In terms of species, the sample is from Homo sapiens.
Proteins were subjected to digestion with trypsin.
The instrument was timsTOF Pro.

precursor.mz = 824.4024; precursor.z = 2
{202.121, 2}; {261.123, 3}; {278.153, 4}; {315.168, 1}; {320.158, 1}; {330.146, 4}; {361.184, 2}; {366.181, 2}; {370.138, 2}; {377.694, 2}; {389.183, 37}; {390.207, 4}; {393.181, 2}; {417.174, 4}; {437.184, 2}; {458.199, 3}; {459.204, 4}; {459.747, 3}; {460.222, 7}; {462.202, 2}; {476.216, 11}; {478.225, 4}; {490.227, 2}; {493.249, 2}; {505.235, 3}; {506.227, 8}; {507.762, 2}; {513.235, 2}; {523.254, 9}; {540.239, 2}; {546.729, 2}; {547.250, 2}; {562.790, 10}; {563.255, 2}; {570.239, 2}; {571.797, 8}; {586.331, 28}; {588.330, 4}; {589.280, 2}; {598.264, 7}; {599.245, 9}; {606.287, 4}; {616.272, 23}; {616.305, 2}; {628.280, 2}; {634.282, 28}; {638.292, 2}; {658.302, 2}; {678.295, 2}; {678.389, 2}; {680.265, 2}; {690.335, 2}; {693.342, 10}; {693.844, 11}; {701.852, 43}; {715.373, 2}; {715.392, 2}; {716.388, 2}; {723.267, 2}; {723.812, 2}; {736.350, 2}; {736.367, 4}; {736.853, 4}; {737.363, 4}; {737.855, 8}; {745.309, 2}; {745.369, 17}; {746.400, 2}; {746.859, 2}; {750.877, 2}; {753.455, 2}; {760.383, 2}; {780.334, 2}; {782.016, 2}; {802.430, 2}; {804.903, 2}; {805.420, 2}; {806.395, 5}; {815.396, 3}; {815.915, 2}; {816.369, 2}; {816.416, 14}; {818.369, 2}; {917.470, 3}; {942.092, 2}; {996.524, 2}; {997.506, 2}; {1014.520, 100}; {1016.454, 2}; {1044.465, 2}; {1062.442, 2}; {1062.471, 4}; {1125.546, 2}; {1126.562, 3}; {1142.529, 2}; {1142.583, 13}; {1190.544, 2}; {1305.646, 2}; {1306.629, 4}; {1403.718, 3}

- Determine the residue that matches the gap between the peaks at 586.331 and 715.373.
  That is a gap of 129.042, so it matches glutamate (E) (residue mass 129.043).

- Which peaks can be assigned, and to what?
  y3+ 390.207
y5+ 586.331
y6+ 715.373
y7+ 816.416
y8+ 917.470
y9+ 1014.520
y9++ 507.762
y10+ 1142.583
y10++ 571.797
y11+ 1305.646
y12++ 701.852
y13++ 745.369
b5+ 506.227
b6+ 634.282
b10+ 1062.471
y9-H2O+ 996.524
y9-NH3+ 997.506
y10-NH3+ 1125.546
y10-H2O++ 562.790
y12-NH3++ 693.342
y13-H2O++ 736.367
y13-NH3++ 736.853
b6-H2O+ 616.272
b10-H2O+ 1044.465
a6+ 606.287
p-H2O++ 815.396
internal PY 261.123
internal VSQ 315.168
internal PYQ 389.183
internal SPYQ 476.216
internal YQPT 490.227
y12-NH3++ 13C 693.844

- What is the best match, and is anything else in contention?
  ASSPYQPTTEPVSQR
Assignment confidence: high, 99%

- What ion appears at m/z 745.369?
  That's y13++ at m/z 745.369, in other words the last 13 residues (SPYQPTTEPVSQR), charge 2+.

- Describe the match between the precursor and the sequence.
  m/z (calc) = 824.4023; error = +0.1 ppm.

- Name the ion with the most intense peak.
  The ion y9+ gives the peak at m/z 1014.520; it corresponds to the last 9 residues (PTTEPVSQR), charge 1+.